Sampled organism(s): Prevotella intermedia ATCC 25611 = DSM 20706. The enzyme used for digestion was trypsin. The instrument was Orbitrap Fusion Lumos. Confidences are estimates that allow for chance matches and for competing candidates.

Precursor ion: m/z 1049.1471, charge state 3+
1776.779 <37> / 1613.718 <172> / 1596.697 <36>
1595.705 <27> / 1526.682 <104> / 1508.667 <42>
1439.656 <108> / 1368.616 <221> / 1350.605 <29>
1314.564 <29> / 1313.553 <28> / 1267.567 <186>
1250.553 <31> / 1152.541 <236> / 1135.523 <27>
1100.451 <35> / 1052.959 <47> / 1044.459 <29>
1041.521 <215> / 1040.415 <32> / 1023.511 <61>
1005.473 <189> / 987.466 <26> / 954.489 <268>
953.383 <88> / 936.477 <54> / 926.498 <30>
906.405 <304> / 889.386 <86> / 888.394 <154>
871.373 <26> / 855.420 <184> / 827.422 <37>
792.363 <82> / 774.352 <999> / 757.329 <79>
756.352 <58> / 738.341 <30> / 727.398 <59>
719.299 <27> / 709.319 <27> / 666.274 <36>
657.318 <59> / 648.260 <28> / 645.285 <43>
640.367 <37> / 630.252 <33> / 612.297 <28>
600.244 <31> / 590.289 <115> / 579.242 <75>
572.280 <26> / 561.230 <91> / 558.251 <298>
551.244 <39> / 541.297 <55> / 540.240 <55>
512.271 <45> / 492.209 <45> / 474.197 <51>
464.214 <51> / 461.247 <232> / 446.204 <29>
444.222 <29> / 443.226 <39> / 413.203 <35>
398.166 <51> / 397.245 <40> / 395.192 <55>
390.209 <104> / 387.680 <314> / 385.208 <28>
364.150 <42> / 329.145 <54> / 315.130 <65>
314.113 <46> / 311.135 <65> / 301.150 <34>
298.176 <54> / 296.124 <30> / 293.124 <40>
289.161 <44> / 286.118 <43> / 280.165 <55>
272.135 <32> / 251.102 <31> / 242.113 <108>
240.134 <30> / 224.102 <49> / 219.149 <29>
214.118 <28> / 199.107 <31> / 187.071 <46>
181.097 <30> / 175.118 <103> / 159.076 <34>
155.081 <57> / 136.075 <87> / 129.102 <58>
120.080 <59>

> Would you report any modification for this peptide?
Yes; oxidation on W24.

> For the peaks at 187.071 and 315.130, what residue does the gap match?
The gap amounts to 128.059; the matching residue is glutamine (Q) at residue mass 128.059.

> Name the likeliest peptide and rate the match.
DAQKDPTVVSPGSSYSSATDFVNW[Oxidation]EATNR
Chance of being right: 0.90
Competing matches: -

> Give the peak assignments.
y(6)-18 774.352 | y(6)-18^2 387.680 | y(7) 906.405 | b(5) 558.251 | b(9) 954.489 | y(9) 1152.541 | y(4) 461.247 | y(11) 1368.616 | b(10) 1041.521 | y(8) 1005.473 | y(10) 1267.567 | b(8) 855.420 | y(14) 1613.718 | y(7)-18 888.394 | y(5) 590.289 | internal SPG 242.113 | y(12) 1439.656 | y(13) 1526.682 | y(3) 390.209 | y(1) 175.118 | imm Y 136.075 | y(7)-17 889.386 | y(6) 792.363 | internal PGSSYS 579.242 | b(3) 315.130 | b(10)-18 1023.511 | imm F 120.080 | b(7) 756.352 | internal PG 155.081 | internal PTV-18 280.165 | b(5)-18 540.240 | internal PTV 298.176 | internal SPGS 329.145 | b(9)-18 936.477 | internal SPG-18 224.102 | y(19)^2 1052.959 | b(2) 187.071 | internal PGSSY 492.209 | y(2) 289.161 | internal TDF 364.150 | y(13)-18 1508.667 | internal PTVV 397.245 | b(4) 443.226 | a(8) 827.422 | y(15) 1776.779 | y(14)-17 1596.697 | internal DPTV 413.203 | a(2) 159.076 | y(2)-17 272.135 | internal SY 251.102 | internal PT 199.107 | y(10)-17 1250.553 | a(9) 926.498 | internal PT-18 181.097 | b(7)-18 738.341 | y(19)-17^2 1044.459 | y(4)-17 444.222 | y(11)-18 1350.605 | internal VN 214.118 | y(9)-17 1135.523 | y(14)-18 1595.705 | y(5)-18 572.280 | y(8)-18 987.466

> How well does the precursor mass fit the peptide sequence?
The calculated value is m/z 1049.1497, and the resulting error is -2.5 ppm.

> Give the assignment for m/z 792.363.
That peak, m/z 792.363, is y(6): the last 6 residues (WEATNR), charge 1+.

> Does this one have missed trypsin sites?
1, after K4.